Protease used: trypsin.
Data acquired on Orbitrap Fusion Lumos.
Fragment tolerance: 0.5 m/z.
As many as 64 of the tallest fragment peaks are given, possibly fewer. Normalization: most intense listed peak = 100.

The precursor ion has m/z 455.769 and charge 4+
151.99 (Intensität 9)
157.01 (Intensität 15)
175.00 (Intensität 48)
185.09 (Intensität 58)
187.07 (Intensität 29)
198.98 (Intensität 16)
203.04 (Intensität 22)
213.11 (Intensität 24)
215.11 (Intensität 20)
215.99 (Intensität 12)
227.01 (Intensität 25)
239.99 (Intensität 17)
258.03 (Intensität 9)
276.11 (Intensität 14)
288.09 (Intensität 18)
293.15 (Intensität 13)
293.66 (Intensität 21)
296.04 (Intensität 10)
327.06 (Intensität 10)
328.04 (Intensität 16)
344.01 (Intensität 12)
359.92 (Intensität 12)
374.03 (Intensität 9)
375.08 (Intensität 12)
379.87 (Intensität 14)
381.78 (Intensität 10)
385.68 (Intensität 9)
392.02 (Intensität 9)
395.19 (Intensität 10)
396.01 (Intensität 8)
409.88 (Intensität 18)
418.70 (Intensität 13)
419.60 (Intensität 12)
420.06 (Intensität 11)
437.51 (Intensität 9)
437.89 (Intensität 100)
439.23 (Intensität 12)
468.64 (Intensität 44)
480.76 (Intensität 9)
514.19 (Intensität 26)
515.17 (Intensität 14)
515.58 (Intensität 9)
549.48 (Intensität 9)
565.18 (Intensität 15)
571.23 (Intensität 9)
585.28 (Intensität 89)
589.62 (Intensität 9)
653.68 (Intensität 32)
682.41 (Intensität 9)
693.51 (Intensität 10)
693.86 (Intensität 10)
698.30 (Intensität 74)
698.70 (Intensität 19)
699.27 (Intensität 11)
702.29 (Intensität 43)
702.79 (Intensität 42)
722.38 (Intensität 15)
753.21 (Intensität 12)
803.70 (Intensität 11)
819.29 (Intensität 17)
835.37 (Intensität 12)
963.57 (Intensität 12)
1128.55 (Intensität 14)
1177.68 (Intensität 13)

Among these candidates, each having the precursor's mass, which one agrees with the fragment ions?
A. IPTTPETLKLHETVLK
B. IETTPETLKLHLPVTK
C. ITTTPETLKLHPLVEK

C - ITTTPETLKLHPLVEK. Matches among the b and y ions: 3 for A, 2 for B and 20 for C.

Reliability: 99%
Marked peaks: 187.07 a2, 215.11 b2, 276.11 y2, 288.09 a3, 293.15 y5^2+, 375.08 y3, 468.64 y12^3+, 514.19 b5, 585.28 y5, 589.62 y10^2+, 653.68 y11^2+, 702.29 y12^2+, 722.38 y6, 753.21 y13^2+, 803.70 y14^2+, 835.37 y7, 963.57 y8, 1177.68 y10